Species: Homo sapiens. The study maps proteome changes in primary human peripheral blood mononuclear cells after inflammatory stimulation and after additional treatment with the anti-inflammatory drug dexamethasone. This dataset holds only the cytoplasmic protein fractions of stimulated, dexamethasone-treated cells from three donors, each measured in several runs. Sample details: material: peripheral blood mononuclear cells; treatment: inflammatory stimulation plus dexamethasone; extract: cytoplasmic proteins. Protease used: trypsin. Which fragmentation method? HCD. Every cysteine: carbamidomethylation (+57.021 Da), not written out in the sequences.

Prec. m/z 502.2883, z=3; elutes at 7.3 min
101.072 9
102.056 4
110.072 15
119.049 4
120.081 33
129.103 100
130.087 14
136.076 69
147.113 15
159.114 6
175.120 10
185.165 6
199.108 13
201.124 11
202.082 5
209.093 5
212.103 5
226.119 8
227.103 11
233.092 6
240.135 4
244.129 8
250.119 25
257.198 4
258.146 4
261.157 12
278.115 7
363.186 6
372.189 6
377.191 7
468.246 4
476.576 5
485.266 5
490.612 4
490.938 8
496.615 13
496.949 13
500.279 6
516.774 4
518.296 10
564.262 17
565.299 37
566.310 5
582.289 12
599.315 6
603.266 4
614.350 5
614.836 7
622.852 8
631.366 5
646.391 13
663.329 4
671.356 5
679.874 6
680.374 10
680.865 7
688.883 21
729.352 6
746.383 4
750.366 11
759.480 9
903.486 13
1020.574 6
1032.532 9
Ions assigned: 147.113 y1 | 261.157 y2 | 518.296 y4 | 646.391 y5 | 759.480 y6 | 1020.574 y8 | 631.366 y10^2 | 688.883 y11^2 | 244.129 b2 | 485.266 b4 | 599.315 b5 | 746.383 b6 | 622.852 b10^2 | 679.874 b11^2 | 129.103 y1-H2O | 130.087 y1-NH3 | 372.189 y3-H2O | 500.279 y4-H2O | 566.310 y9-NH3^2 | 680.374 y11-NH3^2 | 226.119 b2-H2O | 227.103 b2-NH3 | 468.246 b4-NH3 | 582.289 b5-NH3 | 729.352 b6-NH3 | 614.350 b10-NH3^2 | 671.356 b11-NH3^2 | 496.615 prec-NH3^3 | 101.072 imm. Q | 102.056 imm. E | 120.081 imm. F | 496.949 prec-NH3^3+i
Match: KDLQNFLKKENK (firm)
Mods: none | Theoretical neutral mass: 1503.8409 Da | Precursor mass error: +1.4 ppm | Cleavages seen: 9 of 11 | From protein: Protein S100-A9 (S100A9, P06702) | Position in protein: 43-54 | Organism: Homo sapiens | Neutral mass: 1503.843 Da | Order not fixed by the main ion series: L3-Q4, K9-E10